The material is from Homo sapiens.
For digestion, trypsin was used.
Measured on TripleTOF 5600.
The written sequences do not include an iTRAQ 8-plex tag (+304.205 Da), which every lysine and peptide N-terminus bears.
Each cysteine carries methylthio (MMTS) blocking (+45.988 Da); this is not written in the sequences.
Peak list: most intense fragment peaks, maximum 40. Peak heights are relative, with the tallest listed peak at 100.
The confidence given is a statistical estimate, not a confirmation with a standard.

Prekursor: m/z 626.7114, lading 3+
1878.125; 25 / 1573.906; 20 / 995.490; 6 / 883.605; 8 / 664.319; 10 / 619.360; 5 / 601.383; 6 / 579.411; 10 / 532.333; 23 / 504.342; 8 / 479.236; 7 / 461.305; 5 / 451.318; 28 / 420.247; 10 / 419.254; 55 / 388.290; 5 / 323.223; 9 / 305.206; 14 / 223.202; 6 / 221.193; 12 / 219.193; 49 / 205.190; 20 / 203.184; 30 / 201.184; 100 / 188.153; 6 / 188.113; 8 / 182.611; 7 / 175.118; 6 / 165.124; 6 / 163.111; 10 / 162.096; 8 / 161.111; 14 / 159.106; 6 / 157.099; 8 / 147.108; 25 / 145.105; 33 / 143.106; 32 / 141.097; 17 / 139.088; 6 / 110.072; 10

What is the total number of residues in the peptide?
It has 8 residues.

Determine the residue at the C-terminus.
Lysine (K).

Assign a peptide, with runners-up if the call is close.
NISFNDKK
Probability correct: 0.98
Other contenders: -

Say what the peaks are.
[(419.25, "b1"), (451.32, "y1"), (532.33, "b2"), (305.21, "intact tag"), (504.34, "a2"), (883.61, "y2"), (995.49, "b6"), (619.36, "b3")]

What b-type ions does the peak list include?
b1, b2, b3 and b6.

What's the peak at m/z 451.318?
What appears at m/z 451.318 is y1, namely the last residue (K), charge 1+.

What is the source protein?
Moesin (MSN, P26038), residues 247 to 254 (shared; other genes: 2).

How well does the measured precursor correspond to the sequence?
The calculated m/z comes out at 626.7119, for an error of -0.8 ppm.